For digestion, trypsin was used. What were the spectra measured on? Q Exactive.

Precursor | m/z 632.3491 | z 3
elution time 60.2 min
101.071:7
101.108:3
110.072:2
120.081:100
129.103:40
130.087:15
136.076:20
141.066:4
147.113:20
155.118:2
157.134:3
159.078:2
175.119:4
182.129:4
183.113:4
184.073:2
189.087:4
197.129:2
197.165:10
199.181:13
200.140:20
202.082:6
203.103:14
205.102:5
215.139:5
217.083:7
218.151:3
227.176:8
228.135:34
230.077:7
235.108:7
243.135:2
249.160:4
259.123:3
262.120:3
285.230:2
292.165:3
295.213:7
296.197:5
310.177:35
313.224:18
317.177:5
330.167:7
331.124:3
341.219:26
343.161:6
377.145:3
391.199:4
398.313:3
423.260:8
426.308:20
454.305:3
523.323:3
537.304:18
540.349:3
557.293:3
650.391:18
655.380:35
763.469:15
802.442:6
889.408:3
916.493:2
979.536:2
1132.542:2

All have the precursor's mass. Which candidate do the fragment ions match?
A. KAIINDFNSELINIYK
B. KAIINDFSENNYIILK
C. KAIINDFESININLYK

Choice A (KAIINDFNSELINIYK). Matching b and y ions: 14 for A, 9 for B and 11 for C.

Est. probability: 99%
Fragment assignments: {"y1": 147.11, "y2": 310.18, "y3": 423.26, "y4": 537.30, "y5": 650.39, "y6": 763.47, "y8": 979.54, "b2": 200.14, "b3": 313.22, "b4": 426.31, "b5": 540.35, "b6": 655.38, "b7": 802.44, "b8": 916.49, "y1-H2O": 129.10, "y1-NH3": 130.09, "y2-H2O": 292.17, "b2-H2O": 182.13, "b2-NH3": 183.11, "b3-H2O": 295.21, "b3-NH3": 296.20, "b5-NH3": 523.32, "a1": 101.11, "a3": 285.23, "a4": 398.31, "internal NS-H2O": 184.07, "internal SE-CO": 189.09, "internal II-CO": 199.18, "internal NS": 202.08, "internal EL-CO": 215.14, "internal SE": 217.08, "internal II": 227.18, "internal IN": 228.14, "internal ND": 230.08, "internal EL": 243.14, "internal FN": 262.12, "internal SEL": 330.17, "internal NSE": 331.12, "internal IIN": 341.22, "internal IND": 343.16, "internal NDF": 377.15, "internal NIY": 391.20, "internal LINI": 454.31, "immonium F": 120.08, "immonium Y": 136.08}